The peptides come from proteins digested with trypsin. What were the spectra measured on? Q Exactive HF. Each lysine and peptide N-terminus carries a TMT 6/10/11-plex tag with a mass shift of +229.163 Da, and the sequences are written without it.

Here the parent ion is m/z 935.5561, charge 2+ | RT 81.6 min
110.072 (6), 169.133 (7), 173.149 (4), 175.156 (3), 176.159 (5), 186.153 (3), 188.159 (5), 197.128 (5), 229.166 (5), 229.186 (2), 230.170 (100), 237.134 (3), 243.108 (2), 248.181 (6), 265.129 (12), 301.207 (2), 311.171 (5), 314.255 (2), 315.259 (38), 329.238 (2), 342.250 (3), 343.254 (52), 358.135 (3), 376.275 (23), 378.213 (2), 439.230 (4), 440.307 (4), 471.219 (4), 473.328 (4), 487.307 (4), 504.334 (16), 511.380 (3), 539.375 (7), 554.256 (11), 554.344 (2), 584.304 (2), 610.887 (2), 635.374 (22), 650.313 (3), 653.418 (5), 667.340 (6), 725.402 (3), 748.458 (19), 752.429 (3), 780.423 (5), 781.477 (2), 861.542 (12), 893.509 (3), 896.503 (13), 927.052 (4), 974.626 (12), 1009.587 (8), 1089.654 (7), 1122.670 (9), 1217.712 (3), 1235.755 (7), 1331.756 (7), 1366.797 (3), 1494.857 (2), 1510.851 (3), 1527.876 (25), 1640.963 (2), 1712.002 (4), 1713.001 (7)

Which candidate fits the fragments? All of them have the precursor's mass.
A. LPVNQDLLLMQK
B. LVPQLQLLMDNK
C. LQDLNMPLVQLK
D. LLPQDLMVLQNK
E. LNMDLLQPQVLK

A

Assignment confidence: 99%
Marked peaks: 169.133 [int PV-CO] | 197.128 [int PV] | 230.170 [cleaved tag] | 243.108 [int NQ] | 311.171 [int PVN] | 315.259 [a1+] | 343.254 [b1+] | 358.135 [int NQD] | 376.275 [y1+] | 439.230 [int PVNQ] | 440.307 [b2+] | 471.219 [int NQDL] | 487.307 [y2-NH3+] | 504.334 [y2+] | 511.380 [a3+] | 539.375 [b3+] | 554.256 [int PVNQD] | 635.374 [y3+] | 653.418 [b4+] | 667.340 [int PVNQDL] | 748.458 [y4+] | 781.477 [b5+] | 861.542 [y5+] | 896.503 [b6+] | 927.052 [parent-NH3++] | 974.626 [y6+] | 1009.587 [b7+] | 1089.654 [y7+] | 1122.670 [b8+] | 1217.712 [y8+] | 1235.755 [b9+] | 1331.756 [y9+] | 1366.797 [b10+] | 1494.857 [b11+] | 1510.851 [y11-NH3+] | 1527.876 [y11+]